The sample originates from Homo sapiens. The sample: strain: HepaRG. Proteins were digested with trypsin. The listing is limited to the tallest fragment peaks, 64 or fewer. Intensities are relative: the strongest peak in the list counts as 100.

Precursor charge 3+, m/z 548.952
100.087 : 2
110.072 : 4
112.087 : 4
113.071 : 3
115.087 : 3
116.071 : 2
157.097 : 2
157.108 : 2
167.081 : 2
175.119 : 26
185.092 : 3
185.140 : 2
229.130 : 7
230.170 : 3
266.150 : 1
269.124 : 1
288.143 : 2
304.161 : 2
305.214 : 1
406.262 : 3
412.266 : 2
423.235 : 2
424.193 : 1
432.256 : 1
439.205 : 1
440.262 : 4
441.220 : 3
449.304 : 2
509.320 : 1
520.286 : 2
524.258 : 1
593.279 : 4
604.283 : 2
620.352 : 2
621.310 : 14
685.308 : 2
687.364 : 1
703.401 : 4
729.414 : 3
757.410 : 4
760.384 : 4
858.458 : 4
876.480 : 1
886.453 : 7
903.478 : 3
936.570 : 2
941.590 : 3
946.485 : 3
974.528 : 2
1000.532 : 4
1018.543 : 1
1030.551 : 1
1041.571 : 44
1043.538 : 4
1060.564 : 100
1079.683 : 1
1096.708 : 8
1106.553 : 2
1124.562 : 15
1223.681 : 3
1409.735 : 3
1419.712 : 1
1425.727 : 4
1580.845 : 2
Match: (tmtpro)-TDPSVRPM(ox)HER 99%
Modifications: a TMTpro tag on the N-terminus and oxidation on M8 | Bond coverage: 6 of 10 | Protein match: OCIA domain-containing protein 1 (OCIAD1, Q9NX40) | Residues: 218-228
Identified fragments: 175.119 [y1], 304.161 [y2], 441.220 [y3], 685.308 [y5], 1124.562 [y9], 406.262 [b1], 157.108 [y1-H2O], 424.193 [y3-NH3], 524.258 [y4-CH4SO], 621.310 [y5-CH4SO], 876.480 [y7-CH4SO], 1060.564 [y9-CH4SO], 1106.553 [y9-H2O], 687.364 [b4-H2O], 110.072 [Imm-H], 112.087 [Imm-R-NH3], 305.214 [intact tag]